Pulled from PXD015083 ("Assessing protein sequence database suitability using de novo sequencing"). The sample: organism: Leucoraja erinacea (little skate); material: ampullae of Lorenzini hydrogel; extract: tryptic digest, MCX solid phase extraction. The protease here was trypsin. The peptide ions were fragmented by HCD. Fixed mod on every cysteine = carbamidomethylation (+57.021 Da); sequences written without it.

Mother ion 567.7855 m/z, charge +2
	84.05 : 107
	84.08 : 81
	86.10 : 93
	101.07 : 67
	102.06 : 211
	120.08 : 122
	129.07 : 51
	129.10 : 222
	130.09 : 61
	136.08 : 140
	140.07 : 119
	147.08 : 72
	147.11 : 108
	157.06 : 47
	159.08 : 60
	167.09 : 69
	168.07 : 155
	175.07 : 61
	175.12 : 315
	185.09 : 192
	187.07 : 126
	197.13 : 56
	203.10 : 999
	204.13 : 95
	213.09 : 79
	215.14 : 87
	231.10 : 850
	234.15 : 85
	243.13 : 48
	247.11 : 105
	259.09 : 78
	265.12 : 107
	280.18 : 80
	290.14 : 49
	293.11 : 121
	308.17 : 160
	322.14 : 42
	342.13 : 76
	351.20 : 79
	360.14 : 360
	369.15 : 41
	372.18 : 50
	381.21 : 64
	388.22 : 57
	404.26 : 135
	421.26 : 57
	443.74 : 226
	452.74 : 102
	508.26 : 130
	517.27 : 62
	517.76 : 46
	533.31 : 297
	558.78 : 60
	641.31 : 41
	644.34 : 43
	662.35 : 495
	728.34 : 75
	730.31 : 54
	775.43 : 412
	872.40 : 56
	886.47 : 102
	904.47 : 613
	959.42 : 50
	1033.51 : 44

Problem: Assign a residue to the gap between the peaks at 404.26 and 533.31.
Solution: The spacing comes out at 129.05. That corresponds to glutamate (E), residue mass 129.04.

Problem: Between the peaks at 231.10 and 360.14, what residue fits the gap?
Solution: gap=129.04; residue=glutamate (E); residue mass=129.04

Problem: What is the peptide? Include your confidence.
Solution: TEELEETKR (prob. 0.99)

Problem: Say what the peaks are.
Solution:
175.12,y1
404.26,y3
533.31,y4
662.35,y5
775.43,y6
388.22,y6^2
904.47,y7
452.74,y7^2
1033.51,y8
517.27,y8^2
231.10,b2
360.14,b3
644.34,y5-H2O
886.47,y7-H2O
443.74,y7-H2O^2
508.26,y8-H2O^2
213.09,b2-H2O
342.13,b3-H2O
203.10,a2
558.78,prec-H2O^2
215.14,internal-EL-CO
243.13,internal-EL
259.09,internal-EE
372.18,internal-EEL
84.05,Imm-E-H2O
84.08,Imm-K-NH3
86.10,Imm-L/I
102.06,Imm-E

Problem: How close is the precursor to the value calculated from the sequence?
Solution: Theoretical m/z 567.7855; mass error 0.0 ppm.

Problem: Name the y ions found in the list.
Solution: y1, y3, y4, y5, y6, y7 and y8.

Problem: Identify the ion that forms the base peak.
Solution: m/z 203.10 is identified as a2, representing the first 2 residues (TE), charge 1+, minus CO.

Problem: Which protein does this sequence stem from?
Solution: Putative uncharacterized protein MYH16 (MYH16, Q9H6N6, Homo sapiens), residues 546 to 554 (other genes whose proteins hold it: 2).